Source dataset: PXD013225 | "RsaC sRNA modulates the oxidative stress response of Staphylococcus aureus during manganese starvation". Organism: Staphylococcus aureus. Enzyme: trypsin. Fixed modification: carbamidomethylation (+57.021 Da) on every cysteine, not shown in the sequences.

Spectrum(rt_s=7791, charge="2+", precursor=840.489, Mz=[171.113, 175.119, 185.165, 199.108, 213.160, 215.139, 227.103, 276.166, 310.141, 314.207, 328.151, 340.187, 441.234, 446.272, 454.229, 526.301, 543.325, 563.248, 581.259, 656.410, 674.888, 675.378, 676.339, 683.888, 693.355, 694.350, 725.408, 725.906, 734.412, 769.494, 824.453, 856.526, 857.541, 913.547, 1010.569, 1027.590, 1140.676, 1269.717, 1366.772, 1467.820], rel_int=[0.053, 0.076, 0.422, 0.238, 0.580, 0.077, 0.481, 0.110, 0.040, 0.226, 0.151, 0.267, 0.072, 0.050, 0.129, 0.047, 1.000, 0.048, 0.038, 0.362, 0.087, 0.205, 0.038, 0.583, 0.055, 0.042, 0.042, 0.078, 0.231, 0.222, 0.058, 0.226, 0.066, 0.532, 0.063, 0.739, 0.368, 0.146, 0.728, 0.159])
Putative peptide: VITPELNGSILPGITR (very strong)
PTMs: none; Matched intensity: 97%; Cleavages seen: 13 of 15; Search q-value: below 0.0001; Species: Staphylococcus aureus; Precursor neutral mass: 1678.963 Da; Order taken from the database: V1-I2, G13-I14
Assigned peaks:
y5+	543.33
y10+	1027.59
y13+	1366.77
y13++	683.89
b2+	213.16
y9+	913.55
PE internal	227.10
a2+	185.17
y11+	1140.68
y6+	656.41
PEL internal	340.19
TP internal	199.11
y14++	734.41
b3+	314.21
y8+	856.53
y7+	769.49
y13-NH3++	675.38
y14+	1467.82
TPE internal	328.15
y12+	1269.72
PELN internal	454.23
y2+	276.17
y13-H2O++	674.89
y14-NH3++	725.91
IT internal	215.14
y1+	175.12
ITPE internal	441.23
y10-NH3+	1010.57
b8+	824.45
GI internal	171.11
y4+	446.27
y5-NH3+	526.30
y14-H2O++	725.41
TPE-H2O internal	310.14